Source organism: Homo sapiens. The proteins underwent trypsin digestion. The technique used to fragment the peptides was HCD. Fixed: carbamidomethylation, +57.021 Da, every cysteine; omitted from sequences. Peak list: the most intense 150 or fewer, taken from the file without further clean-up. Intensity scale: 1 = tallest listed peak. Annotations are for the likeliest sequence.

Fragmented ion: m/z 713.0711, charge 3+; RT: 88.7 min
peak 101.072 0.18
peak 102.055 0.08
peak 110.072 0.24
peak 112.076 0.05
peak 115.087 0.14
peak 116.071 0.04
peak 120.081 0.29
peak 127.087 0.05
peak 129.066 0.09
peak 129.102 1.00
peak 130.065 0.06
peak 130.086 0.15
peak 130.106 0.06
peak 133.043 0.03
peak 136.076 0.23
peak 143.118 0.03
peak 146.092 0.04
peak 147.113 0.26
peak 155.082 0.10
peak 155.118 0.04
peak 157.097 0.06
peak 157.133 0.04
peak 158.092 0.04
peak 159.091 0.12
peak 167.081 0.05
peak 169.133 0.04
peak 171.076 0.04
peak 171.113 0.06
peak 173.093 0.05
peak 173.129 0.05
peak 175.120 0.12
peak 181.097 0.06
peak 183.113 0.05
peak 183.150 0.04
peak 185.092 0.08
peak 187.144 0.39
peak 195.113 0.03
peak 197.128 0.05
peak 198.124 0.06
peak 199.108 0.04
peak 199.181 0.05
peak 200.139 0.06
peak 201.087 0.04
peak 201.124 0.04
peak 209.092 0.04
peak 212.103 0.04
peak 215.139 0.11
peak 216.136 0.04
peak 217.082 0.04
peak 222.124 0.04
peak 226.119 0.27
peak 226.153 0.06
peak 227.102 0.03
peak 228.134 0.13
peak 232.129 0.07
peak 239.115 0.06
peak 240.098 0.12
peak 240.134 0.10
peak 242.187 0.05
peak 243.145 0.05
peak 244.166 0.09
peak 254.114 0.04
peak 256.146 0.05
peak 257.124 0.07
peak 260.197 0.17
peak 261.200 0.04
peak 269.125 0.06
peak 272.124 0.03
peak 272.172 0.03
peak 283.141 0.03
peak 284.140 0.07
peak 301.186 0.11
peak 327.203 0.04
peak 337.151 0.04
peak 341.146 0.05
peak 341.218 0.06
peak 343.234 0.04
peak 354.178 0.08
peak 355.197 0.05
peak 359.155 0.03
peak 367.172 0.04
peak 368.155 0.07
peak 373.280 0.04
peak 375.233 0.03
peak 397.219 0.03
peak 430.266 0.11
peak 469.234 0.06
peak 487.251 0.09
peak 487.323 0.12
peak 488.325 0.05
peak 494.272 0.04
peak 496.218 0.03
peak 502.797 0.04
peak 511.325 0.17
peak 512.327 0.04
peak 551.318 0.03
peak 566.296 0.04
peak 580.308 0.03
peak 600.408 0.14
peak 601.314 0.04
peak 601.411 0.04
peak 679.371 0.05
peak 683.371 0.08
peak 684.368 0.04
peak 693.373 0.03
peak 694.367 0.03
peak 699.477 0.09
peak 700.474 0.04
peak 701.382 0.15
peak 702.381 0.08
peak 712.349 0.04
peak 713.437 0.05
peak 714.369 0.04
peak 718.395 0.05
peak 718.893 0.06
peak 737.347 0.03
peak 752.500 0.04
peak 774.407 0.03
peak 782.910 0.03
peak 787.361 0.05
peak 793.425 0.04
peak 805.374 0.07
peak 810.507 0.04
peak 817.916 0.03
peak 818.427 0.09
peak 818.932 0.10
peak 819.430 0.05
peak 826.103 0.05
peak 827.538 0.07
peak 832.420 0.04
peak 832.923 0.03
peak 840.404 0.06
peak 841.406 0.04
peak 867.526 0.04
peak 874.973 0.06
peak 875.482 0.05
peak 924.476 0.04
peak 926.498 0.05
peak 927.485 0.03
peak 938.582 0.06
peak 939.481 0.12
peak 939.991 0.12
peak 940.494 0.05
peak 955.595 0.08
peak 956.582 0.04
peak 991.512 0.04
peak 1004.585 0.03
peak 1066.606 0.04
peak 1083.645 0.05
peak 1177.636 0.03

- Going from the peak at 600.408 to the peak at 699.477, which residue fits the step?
  That is a gap of 99.069, so it matches valine (V) (residue mass 99.068).

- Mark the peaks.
  101.072 (immonium Q); 129.102 (y1-H2O); 130.086 (y1-NH3); 130.106 (y1-H2O M+1); 147.113 (y1); 187.144 (y3++); 197.128 (b2-H2O); 215.139 (b2); 242.187 (y2-H2O); 244.166 (y4++); 254.114 (SPS-H2O internal); 260.197 (y2); 261.200 (y2 M+1); 272.124 (SPS internal); 327.203 (VLN internal); 341.218 (QVL internal); 343.234 (b3); 354.178 (PQQ internal); 359.155 (SPSS internal); 373.280 (y3); 430.266 (b4); 487.323 (y4); 488.325 (y4 M+1); 600.408 (y5); 601.411 (y5 M+1); 683.371 (b7-H2O); 699.477 (y6); 701.382 (b7); 702.381 (b7 M+1); 810.507 (y7-NH3); 827.538 (y7); 926.498 (b9); 955.595 (y8); 1083.645 (y9)

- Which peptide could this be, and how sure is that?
  TLKSPSSPQQQQQVLNILK [99%]

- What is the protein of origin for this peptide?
  CREB-binding protein (CREBBP, Q92793), residues 2073 to 2091.

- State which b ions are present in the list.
  b2, b3, b4, b7 and b9.

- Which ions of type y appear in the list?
  y1, y2, y3, y4, y5, y6, y7, y8 and y9.

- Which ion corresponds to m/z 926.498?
  For m/z 926.498, the assignment is b9: the first 9 residues (TLKSPSSPQ), charge 1+.